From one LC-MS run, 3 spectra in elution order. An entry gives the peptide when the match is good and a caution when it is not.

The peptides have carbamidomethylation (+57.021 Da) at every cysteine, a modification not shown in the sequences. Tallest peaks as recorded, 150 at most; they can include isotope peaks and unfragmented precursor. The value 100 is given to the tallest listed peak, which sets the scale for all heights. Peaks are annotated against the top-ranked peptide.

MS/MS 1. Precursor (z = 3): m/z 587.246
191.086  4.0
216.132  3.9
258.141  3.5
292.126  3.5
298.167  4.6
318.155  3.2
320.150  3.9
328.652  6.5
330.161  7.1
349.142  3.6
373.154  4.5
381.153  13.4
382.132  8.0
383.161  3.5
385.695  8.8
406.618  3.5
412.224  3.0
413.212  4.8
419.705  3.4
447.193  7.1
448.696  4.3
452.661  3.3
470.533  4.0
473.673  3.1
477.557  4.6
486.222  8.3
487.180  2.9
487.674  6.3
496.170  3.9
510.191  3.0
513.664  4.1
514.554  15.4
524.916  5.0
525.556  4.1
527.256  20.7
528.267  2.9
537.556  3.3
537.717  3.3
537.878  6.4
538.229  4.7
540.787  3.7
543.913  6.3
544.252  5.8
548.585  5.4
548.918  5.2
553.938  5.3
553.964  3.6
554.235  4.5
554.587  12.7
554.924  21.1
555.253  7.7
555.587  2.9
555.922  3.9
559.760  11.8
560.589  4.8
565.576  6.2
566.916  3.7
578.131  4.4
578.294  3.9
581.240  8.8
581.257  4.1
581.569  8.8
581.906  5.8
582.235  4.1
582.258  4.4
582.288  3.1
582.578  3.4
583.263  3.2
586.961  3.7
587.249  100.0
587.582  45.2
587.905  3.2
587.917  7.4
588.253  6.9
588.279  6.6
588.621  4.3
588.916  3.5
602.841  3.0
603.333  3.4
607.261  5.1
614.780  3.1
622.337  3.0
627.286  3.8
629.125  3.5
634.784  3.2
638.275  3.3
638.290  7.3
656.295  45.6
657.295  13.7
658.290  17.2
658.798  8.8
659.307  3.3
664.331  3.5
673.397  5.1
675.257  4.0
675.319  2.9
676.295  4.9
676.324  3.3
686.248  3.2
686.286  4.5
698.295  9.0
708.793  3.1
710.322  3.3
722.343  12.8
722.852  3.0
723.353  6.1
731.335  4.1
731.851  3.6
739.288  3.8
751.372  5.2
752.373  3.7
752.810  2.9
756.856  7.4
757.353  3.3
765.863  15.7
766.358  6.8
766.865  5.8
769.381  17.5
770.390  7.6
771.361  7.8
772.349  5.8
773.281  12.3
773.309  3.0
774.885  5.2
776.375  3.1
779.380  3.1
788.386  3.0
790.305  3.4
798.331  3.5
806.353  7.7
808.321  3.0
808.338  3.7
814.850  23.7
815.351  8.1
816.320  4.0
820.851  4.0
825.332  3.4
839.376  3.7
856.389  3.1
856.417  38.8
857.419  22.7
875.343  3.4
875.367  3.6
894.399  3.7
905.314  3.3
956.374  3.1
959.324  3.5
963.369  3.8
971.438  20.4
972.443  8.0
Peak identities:
y3+	412.224
y4+	527.256
y5+	656.295
y5++	328.652
y6+	769.381
y7+	856.417
y8+	971.438
y8++	486.222
y9++	559.760
y12+++	514.554
y13++	814.850
b7++	452.661
y2-NH3+	258.141
y5-H2O+	638.290
y6-H2O+	751.372
y7-NH3+	839.376
y7-H2O++	419.705
y10-H2O++	614.780
y11-H3PO4++	658.290
y12-H3PO4++	722.343
y13-H3PO4++	765.863
b7-H3PO4+	806.353
b8-H3PO4++	447.193
b8-H2O++	487.180
b8-NH3++	487.674
a2+	191.086
precursor-H3PO4+++	554.587
precursor-H2O+++	581.240
precursor+++	587.249
internal SK	216.132
internal DHQ	381.153
internal EDH	382.132
internal EDHQ	510.191
precursor-H3PO4+++ M+1	554.924
precursor+++ M+1	587.582
precursor+++ M+2	587.917
precursor+++ M+3	588.253
y5+ M+1	657.295
y6-H2O+ M+1	752.373
y13-H3PO4++ M+1	766.358
y13-H3PO4++ M+2	766.865
y6+ M+1	770.390
y13++ M+1	815.351
y7+ M+1	857.419
y8+ M+1	972.443
Putative IDs:
#1 MSKS[Phospho]QFDSLEDHQK: 98%
Modifications: phosphorylation on S4
Protein: DnaJ homolog subfamily C member 25 (DNAJC25, Q9H1X3)
Protein's organism: Homo sapiens

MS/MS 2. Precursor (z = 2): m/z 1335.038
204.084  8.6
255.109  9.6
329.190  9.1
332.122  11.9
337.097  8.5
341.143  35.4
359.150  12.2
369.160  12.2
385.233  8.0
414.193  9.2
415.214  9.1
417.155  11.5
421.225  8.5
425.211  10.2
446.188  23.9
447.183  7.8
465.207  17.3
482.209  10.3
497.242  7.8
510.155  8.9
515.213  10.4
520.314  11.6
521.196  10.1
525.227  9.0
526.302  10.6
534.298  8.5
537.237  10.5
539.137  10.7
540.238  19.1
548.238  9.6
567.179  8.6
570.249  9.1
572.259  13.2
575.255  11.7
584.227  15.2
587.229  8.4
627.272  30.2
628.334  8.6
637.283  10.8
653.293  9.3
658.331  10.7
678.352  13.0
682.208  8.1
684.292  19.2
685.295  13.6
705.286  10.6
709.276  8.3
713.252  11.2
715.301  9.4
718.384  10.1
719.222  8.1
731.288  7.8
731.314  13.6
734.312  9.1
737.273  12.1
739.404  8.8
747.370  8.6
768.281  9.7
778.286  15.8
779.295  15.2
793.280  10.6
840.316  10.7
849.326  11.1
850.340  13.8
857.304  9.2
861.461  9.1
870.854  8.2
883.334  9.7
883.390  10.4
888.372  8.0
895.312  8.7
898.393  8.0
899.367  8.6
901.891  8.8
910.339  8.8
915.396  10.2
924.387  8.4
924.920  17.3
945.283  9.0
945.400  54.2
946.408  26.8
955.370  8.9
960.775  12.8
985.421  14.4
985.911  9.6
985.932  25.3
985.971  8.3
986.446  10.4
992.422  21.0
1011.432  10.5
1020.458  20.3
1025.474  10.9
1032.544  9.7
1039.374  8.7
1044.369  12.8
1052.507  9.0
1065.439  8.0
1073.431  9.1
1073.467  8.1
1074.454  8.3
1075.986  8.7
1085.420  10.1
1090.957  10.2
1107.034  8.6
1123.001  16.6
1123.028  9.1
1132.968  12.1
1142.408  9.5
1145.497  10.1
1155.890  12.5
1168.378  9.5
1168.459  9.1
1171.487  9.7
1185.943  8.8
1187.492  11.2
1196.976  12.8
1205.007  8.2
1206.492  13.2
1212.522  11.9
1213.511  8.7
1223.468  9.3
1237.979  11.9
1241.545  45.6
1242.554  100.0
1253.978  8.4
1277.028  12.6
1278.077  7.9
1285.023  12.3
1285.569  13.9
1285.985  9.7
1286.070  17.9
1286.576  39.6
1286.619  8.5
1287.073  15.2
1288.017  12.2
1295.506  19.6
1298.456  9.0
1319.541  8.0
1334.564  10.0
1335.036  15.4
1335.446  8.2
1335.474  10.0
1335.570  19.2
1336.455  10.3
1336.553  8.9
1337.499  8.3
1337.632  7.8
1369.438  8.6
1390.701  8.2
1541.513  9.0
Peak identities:
y3+	425.211
y4+	540.238
y5+	627.272
y6+	684.292
y8+	888.372
y9+	945.400
y10+	1073.467
y12+	1241.545
y20++	985.421
b4+	359.150
b5+	446.188
b4-H2O+	341.143
b6-H2O+	515.213
b7-H2O+	682.208
y6+ M+1	685.295
y9+ M+1	946.408
Putative IDs:
#1 [Acetyl]-ASSASSS[Phospho]PAGTEDSAPAQGGFGSDYSR: 60%
#2 [Acetyl]-ASSASS[Phospho]SPAGTEDSAPAQGGFGSDYSR: 20%
#3 [Acetyl]-ASSASSSPAGTEDS[Phospho]APAQGGFGSDYSR: 5%
#4 none of these: 15%
Localization is not certain.
Protein: Isoform 3 of Ankyrin-3 (ANK3, Q12955-5)
Protein's organism: Homo sapiens

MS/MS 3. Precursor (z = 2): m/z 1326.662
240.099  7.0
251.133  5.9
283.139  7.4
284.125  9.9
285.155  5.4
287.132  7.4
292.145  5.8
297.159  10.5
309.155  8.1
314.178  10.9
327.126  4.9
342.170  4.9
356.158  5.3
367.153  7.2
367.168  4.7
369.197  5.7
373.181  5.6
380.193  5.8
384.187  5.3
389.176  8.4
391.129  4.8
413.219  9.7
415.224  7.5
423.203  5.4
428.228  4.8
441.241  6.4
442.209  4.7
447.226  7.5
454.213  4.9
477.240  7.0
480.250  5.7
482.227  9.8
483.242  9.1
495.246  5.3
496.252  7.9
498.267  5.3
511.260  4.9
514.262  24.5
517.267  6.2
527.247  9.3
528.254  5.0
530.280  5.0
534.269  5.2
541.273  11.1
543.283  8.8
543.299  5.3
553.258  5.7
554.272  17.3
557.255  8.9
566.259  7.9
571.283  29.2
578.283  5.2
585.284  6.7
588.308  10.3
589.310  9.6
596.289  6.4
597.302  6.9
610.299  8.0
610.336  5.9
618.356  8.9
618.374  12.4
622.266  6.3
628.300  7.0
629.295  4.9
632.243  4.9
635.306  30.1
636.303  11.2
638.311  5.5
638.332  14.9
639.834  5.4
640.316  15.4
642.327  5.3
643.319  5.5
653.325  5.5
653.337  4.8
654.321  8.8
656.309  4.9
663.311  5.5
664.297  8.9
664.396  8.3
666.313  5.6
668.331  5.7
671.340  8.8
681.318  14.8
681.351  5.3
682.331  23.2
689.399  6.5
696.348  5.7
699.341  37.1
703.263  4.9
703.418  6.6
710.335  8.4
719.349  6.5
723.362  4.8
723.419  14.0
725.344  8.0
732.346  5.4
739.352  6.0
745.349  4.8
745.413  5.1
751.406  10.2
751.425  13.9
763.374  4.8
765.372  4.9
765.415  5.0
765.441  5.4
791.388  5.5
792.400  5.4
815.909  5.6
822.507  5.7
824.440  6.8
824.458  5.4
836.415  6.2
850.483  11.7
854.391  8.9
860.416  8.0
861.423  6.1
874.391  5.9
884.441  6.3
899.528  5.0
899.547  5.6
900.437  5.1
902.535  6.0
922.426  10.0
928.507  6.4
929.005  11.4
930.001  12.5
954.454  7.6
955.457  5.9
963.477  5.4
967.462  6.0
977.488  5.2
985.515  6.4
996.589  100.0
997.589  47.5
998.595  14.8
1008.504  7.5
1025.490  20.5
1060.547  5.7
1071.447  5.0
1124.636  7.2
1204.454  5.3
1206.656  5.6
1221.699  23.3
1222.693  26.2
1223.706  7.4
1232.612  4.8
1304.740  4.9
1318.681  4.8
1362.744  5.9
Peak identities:
y6+	618.356
y7+	689.399
y9+	899.547
y10+	996.589
y12+	1124.636
y13+	1221.699
y21++	977.488
b5+	342.170
b6+	413.219
b7+	514.262
b8+	571.283
b9+	699.341
b12+	954.454
b13+	1025.490
y14-H3PO4+	1304.740
y17-H3PO4++	765.441
y21-H3PO4++	928.507
b7-H2O+	496.252
b9-H2O+	681.318
b16-H2O+	1232.612
a8+	543.283
internal GQP	283.139
internal AAAA	285.155
internal TGQ	287.132
internal TGQP	384.187
y21-H3PO4++ M+1	929.005
b12+ M+1	955.457
y10+ M+1	997.589
y10+ M+2	998.595
y13+ M+1	1222.693
y13+ M+2	1223.706
Putative IDs:
#1 GAAAAATGQPGTAPAGT[Phospho]PGAPPLAGMAIVK: 90%
Modifications: phosphorylation on T17
Protein: Transcription intermediary factor 1-beta (TRIM28, Q13263)
Protein's organism: Homo sapiens

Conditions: The sample was sourced from Homo sapiens. Proteolysis: trypsin. Measured on autoflex.